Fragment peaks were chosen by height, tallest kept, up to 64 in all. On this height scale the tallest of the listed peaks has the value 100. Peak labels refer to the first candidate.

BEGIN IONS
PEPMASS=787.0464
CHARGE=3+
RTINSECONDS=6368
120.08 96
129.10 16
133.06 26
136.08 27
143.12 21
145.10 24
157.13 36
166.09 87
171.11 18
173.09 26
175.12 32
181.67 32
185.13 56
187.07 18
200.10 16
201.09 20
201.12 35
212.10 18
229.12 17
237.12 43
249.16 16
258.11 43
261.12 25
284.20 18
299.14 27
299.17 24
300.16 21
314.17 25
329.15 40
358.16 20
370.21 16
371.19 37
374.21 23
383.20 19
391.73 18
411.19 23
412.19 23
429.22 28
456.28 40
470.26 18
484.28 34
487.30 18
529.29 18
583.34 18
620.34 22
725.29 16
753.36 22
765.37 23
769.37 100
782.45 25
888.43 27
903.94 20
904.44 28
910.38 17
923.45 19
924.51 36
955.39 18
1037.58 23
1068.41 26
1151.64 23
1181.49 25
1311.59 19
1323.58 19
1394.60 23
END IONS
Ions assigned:
y1 166.09
y2 237.12
b2 185.13
b3 314.17
b4 371.19
b5 484.28
b6 583.34
b8 782.45
b10 924.51
b18²⁺ 903.94
a2 157.13
a5 456.28
internal AEG 258.11
internal VQA 299.17
internal EGL 300.16
imm F 120.08
Best match: LAEGLVQAAALMEGHEADSQTAF 0.90
Chemical formula: C101H159N27O36S
Error: +0.5 ppm
Cleavages seen: 10 of 22
Protein: ESAT-6-like protein EsxD (esxD, O05453)
Protein's organism: Mycobacterium tuberculosis
Precursor neutral mass: 2358.117 Da
Order not fixed by the main ion series: L1-A2, Q7-A8, L11-D18, S19-T21

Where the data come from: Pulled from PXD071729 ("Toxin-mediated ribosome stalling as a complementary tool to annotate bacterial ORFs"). Origin (species): Mycobacterium tuberculosis H37Rv. The proteins were cleaved with trypsin. Data were collected on Orbitrap Eclipse.